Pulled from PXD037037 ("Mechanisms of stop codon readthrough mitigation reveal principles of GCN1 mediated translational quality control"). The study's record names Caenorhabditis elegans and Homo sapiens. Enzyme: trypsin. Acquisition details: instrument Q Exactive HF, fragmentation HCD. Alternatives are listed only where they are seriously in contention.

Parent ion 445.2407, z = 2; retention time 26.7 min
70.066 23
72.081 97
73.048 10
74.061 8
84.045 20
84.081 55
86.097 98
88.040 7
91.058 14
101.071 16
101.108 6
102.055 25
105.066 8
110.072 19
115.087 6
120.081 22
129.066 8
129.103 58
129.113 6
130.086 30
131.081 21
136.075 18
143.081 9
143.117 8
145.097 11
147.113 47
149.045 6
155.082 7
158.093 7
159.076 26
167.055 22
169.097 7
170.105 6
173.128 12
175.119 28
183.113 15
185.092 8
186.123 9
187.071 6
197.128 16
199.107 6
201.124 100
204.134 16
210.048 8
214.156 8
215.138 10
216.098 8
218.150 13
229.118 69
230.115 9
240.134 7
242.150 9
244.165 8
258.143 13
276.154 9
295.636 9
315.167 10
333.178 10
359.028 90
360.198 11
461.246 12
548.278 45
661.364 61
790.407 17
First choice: VELSTGQR, 99%
PTMs: none; Calculated mass: 888.4665 Da; Mass error: +0.4 ppm; Share of listed intensity explained: 45%; Protein: Probable splicing factor, arginine/serine-rich 6 (rsp-6, Q18409); Taxon: Caenorhabditis elegans; Residues the ladder does not order: G6-Q7
Assigned peaks: imm. V = 72.081, imm. T = 74.061, imm. E-H2O = 84.045, imm. L/I = 86.097, imm. Q = 101.071, imm. E = 102.055, imm. R = 129.113, y1-NH3 = 158.093, y1 = 175.119, a2 = 201.124, b2 = 229.118, y3 = 360.198, y4 = 461.246, y5 = 548.278, y6 = 661.364, y7 = 790.407